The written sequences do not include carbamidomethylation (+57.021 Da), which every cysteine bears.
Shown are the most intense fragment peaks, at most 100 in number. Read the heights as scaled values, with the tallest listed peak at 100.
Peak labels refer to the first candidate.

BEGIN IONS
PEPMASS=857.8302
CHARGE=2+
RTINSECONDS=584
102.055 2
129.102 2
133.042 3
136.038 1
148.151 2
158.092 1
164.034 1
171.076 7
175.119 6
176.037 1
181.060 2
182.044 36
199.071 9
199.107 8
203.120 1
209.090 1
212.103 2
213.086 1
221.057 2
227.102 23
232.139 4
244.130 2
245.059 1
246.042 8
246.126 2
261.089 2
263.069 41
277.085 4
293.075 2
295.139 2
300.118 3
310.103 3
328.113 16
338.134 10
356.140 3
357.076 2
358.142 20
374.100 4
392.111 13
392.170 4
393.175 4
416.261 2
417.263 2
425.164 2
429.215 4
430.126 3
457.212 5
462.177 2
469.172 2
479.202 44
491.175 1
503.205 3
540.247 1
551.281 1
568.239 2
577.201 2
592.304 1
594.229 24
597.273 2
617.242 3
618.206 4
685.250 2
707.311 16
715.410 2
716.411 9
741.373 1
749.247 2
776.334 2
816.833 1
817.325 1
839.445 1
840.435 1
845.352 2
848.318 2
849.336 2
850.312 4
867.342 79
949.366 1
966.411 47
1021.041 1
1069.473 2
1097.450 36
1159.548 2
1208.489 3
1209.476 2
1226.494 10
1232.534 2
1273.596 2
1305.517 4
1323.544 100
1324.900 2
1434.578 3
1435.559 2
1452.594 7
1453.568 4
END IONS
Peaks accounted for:
m/z 102.055: imm E
m/z 133.042: imm C(cam)
m/z 158.092: y1-NH3
m/z 175.119: y1
m/z 199.071: b2-CH4SO
m/z 199.107: internal EP-CO
m/z 209.090: internal EP-H2O
m/z 227.102: internal EP
m/z 232.139: y2
m/z 245.059: b2-H2O
m/z 261.089: internal EM
m/z 263.069: b2
m/z 277.085: internal M(ox)E
m/z 328.113: b3-CH4SO
m/z 358.142: internal PEM
m/z 374.100: b3-H2O
m/z 392.111: b3
m/z 392.170: y3
m/z 425.164: b4-CH4SO
m/z 457.212: internal PEMV
m/z 462.177: y4-NH3
m/z 479.202: y4
m/z 577.201: y5-NH3
m/z 594.229: y5
m/z 617.242: internal PEMVC
m/z 618.206: b5
m/z 685.250: b6-CH4SO
m/z 707.311: y6
m/z 749.247: b6
m/z 848.318: b7
m/z 849.336: y7-H2O
m/z 850.312: y7-NH3
m/z 867.342: y7
m/z 966.411: y8
m/z 1097.450: y9
m/z 1208.489: y10-H2O
m/z 1209.476: y10-NH3
m/z 1226.494: y10
m/z 1323.544: y11
m/z 1434.578: y12-H2O
m/z 1435.559: y12-NH3
m/z 1452.594: y12
ID: DM(ox)EPEMVCIDSCGR (confidence 0.99)
Formula: C65H107N19O27S4
Calculated mass: 1713.6467 Da
Precursor mass error: -0.5 ppm
Bonds covered: 12 of 13
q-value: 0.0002
Measured neutral mass: 1713.646 Da
Order not fixed by the main ion series: D1-M2

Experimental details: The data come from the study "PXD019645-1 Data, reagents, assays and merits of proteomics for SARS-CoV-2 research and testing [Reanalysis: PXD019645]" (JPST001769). Protease for the digest: trypsin. The mass spectrometer used for acquisition was Orbitrap Fusion Lumos.